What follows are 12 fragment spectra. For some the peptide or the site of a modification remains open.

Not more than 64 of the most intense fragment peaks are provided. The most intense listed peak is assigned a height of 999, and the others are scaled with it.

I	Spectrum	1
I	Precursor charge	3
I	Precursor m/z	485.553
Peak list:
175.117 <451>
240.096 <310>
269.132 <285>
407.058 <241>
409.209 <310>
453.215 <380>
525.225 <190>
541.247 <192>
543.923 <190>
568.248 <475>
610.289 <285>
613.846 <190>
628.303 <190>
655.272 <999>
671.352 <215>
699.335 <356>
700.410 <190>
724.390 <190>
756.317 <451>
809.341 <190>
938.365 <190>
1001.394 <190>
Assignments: y1 +R 175.117, y3 +YD 453.215, y4 +D 568.248, y5 +S 655.272, y6 +T 756.317, b5 628.303, b6 +A 699.335, y7-18 809.341, b2-17 240.096, b5-18 610.289
Top hit: QQIEEATSDYDR
ID confidence: very likely, 90%

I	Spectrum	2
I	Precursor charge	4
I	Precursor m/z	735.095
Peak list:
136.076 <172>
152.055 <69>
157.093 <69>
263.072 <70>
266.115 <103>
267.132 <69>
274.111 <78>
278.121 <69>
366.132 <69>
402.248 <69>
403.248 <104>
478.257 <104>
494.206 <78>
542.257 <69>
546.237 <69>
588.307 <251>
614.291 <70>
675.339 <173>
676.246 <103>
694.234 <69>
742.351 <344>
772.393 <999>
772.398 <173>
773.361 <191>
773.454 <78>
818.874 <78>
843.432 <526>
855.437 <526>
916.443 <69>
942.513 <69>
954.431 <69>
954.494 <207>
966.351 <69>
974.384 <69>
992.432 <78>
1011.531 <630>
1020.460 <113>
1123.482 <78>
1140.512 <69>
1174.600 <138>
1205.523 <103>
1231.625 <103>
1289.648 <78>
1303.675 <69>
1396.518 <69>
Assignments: y4 402.248, y6 +GE 588.307, y7 +S 675.339, y8 +P 772.393, y9 +A 843.432, y10 +V 942.513, y21^2 992.432, b7 742.351, b8 +I 855.437, b9 +V 954.494, b10 +G 1011.531, b11 +Y 1174.600, b12 +G 1231.625, internal-DM[Oxidation] 263.072, immonium Y 136.076
Top hit: GAHIYAEIVGYGATSDGADM[Oxidation]VAPSGEGAVR
ID confidence: very likely, 90%

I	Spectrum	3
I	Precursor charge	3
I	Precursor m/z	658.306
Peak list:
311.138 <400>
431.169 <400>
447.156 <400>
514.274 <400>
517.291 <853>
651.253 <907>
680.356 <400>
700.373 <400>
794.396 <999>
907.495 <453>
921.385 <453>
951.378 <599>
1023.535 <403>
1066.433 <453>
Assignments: y5 517.291, y6 +Y 680.356, y7 +N 794.396, y8 +L 907.495, b6 651.253, b8 +NW 951.378
Top hit: AASEEYNWDLNYGEIAK
ID confidence: very likely, 90%

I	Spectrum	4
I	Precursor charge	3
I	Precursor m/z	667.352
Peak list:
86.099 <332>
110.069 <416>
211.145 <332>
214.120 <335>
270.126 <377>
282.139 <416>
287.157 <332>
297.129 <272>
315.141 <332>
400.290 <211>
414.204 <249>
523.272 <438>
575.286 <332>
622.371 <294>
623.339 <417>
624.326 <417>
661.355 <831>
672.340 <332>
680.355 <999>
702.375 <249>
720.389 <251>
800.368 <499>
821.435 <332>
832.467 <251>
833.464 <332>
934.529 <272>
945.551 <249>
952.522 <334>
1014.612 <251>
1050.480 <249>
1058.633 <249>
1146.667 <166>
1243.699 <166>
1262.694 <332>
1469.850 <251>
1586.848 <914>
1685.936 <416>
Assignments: y8 800.368, y10 +LH 1050.480, y11^2 +V 575.286, y13^2 +PL 680.355, y15 +NL 1586.848, b2 +QW 315.141, y8-98 702.375, y10-98 952.522, b2-18 297.129, b5-18 623.339, b5-17 624.326, b6-18 720.389, b7-18 833.464, precursor-18^3 661.355, internal-LP 211.145, internal-VN 214.120, immonium L/I 86.099, immonium H 110.069
Top hit: QWVNLPLVLHGASGLS[Phospho]TK
ID confidence: toss-up, 40%
Next best: QWVNLPLVLHGASGLST[Phospho]K [long shot, 25%]; QWVNLPLVLHGAS[Phospho]GLSTK [long shot, 25%]
The fragments leave the site open.

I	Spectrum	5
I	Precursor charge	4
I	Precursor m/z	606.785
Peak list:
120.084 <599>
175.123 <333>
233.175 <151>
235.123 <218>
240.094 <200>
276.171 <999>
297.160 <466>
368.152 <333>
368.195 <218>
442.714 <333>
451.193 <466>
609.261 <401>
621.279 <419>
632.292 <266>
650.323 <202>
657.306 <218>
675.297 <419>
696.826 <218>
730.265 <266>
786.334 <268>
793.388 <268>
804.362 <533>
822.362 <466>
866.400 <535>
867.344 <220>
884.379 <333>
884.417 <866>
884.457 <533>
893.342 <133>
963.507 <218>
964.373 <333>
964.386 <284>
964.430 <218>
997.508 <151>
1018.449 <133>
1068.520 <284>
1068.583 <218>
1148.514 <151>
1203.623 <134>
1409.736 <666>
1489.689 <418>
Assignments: y2 +TR 276.171, y8 884.417, y8^2 442.714, y9 +I 997.508, y14 1409.736, y6-18 632.292, y8-18 866.400, b2-18 240.094, b3-18 368.152, b7-98 804.362, internal-PHGTTD 609.261, immonium F 120.084
Top hit: EQQTS[Phospho]TFLGNGIAIPHGTTDTR
ID confidence: long shot, 25%
Next best: EQQTST[Phospho]FLGNGIAIPHGTTDTR [long shot, 20%]; EQQT[Phospho]STFLGNGIAIPHGTTDTR [long shot, 10%]
The fragments leave the site open.

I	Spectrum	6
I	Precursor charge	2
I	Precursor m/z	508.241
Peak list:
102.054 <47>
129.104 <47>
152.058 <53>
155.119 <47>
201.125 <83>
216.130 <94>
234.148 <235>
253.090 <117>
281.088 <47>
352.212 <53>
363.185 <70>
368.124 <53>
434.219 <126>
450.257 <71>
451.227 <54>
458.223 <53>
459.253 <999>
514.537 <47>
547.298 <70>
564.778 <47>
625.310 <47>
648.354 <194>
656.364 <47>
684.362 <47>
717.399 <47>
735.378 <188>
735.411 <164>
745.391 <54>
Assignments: y2 +SK 234.148, y3 +E 363.185, y4 +A 434.219, y5 +I 547.298, y6 +T 648.354, y7 +S 735.378, b2 +S[Phospho]I 281.088, b3 +S 368.124, y2-18 216.130, b7-98 684.362, a2 253.090, precursor-98^2 459.253, immonium E 102.054
Top hit: S[Phospho]ISTIAESK
ID confidence: near certain, 98%

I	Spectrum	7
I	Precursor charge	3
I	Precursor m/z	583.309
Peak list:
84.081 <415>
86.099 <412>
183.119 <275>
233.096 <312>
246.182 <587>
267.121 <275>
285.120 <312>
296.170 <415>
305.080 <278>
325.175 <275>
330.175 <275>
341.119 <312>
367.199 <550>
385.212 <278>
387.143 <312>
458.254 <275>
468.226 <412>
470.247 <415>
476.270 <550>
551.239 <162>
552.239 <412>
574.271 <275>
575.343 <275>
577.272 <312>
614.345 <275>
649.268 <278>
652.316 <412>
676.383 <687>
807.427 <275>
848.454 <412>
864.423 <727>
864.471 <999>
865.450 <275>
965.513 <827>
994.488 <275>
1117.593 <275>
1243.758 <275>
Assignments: y2 +VK 246.182, y4 +TE 476.270, y5 +V 575.343, y6 +T 676.383, y7 +M 807.427, y8 +G 864.471, y9 +T 965.513, b4 385.212, y4-18 458.254, y11-18 1117.593, b4-18 367.199, immonium K-17 84.081, immonium L/I 86.099
Top hit: EALAEVGITGMTVTEVK
ID confidence: very likely, 90%

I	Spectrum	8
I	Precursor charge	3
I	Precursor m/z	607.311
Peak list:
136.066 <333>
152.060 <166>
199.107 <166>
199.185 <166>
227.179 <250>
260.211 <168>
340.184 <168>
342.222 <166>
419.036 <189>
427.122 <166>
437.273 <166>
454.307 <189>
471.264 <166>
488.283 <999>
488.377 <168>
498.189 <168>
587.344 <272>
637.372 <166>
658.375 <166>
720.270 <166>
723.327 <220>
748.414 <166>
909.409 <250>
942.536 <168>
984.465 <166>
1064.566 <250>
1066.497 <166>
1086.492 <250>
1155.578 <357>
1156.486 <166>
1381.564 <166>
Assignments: y5 488.283, y6 +V 587.344, y7 +A 658.375, y11 1156.486, b2 +IL 227.179, y5-17 471.264, y12-98 1155.578, b10-98 1064.566
Top hit: ILLINPTDS[Phospho]DAVGNAVK
ID confidence: toss-up, 55%
Next best: ILLINPT[Phospho]DSDAVGNAVK [long shot, 35%]
The fragments leave the site open.

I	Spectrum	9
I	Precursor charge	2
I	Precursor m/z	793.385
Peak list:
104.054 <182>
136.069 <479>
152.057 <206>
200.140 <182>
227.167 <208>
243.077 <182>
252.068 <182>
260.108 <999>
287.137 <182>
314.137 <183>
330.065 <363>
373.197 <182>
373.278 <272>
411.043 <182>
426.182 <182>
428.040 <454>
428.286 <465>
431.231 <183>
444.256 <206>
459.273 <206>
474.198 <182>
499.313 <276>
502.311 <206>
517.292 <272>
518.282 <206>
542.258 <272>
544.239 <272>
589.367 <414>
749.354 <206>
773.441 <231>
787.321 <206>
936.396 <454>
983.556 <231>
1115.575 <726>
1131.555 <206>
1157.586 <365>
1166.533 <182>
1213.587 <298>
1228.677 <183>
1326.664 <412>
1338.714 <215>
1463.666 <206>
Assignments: y3 +LIK 373.278, y5 +SE 589.367, y10 1213.587, y11 +L 1326.664, b2 +MQ 260.108, b3 +L 373.197, y10-98 1115.575, y11-98 1228.677, b2-17 243.077, immonium M 104.054
Top hit: MQLNS[Phospho]TEISELIK
ID confidence: toss-up, 50%
Next best: MQLNST[Phospho]EISELIK [long shot, 35%]
The fragments leave the site open.

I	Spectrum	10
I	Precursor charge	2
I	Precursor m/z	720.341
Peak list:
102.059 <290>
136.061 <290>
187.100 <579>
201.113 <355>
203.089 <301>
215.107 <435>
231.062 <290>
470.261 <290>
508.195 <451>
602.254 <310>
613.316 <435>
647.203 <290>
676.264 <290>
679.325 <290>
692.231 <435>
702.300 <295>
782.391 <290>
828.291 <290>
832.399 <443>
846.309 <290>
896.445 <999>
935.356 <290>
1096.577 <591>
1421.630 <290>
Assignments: y6 782.391, y7 +N 896.445, b2 +DV 215.107
Top hit: DVESLNM[Oxidation]FAELR
ID confidence: very likely, 90%

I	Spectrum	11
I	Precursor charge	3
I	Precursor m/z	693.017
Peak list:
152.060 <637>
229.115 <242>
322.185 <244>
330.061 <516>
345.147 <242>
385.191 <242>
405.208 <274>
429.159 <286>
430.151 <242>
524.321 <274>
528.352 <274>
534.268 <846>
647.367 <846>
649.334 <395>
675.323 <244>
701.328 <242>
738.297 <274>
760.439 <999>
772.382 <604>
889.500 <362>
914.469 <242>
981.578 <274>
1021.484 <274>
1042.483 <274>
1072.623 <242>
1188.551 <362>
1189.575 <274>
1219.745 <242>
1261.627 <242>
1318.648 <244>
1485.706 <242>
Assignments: y4 534.268, y5 +I 647.367, y6 +I 760.439, b12 1188.551, y12-18^2 701.328, b11-17 1042.483
Top hit: SGLMVGLGETNEEIIEVMR
ID confidence: toss-up, 60%

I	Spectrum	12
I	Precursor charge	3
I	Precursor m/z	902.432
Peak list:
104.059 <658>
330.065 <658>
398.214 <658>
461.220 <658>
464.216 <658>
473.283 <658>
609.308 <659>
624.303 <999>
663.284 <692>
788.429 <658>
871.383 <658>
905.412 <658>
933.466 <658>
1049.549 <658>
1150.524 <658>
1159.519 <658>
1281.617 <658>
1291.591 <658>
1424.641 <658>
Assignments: y7 788.429, y11 1281.617, y20^2 1150.524, b12 1424.641, internal-TFNT 464.216
Top hit: YELQGDNIFMNVMTFNTQSPVEK
ID confidence: toss-up, 60%

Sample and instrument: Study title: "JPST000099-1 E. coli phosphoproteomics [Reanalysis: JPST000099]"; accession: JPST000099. Sample: Escherichia coli. Enzyme used for proteolysis: trypsin. The instrument in this experiment was TripleTOF 5600.